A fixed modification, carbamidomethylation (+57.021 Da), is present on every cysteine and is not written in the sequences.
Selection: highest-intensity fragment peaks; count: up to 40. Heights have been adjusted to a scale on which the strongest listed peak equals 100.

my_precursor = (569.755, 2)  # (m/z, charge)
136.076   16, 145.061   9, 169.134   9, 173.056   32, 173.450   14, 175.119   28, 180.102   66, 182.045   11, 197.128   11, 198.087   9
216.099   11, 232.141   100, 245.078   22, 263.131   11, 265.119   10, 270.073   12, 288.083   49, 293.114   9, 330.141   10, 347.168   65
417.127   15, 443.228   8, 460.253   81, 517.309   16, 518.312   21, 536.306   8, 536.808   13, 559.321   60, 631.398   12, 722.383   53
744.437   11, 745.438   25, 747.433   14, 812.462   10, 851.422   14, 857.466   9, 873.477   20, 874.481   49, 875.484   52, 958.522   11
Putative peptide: DGDEYVLN[Deamidated]GR (firm, 98%)
Modified residues: deamidation on N8; Elemental formula: C47H71N13O20; Intensity explained: 59%; Bonds covered: 8 of 9; Precursor neutral mass: 1137.495 Da; Order not fixed by the main ion series: D1-G2
Peak annotations: imm. Y = 136.076, a2 = 145.061, b2 = 173.056, y1 = 175.119, y2 = 232.141, DE internal = 245.078, EY-CO internal = 265.119, b3-H2O = 270.073, b3 = 288.083, EY internal = 293.114, y3-NH3 = 330.141, y3 = 347.168, b4 = 417.127, y4-NH3 = 443.228, y4 = 460.253, y5 = 559.321, y6 = 722.383, y7 = 851.422

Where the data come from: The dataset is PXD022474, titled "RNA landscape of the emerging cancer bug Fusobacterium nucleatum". The material is from Fusobacterium nucleatum subsp. nucleatum ATCC 23726. The proteins had been digested by trypsin. Acquisition: HCD on Orbitrap Fusion.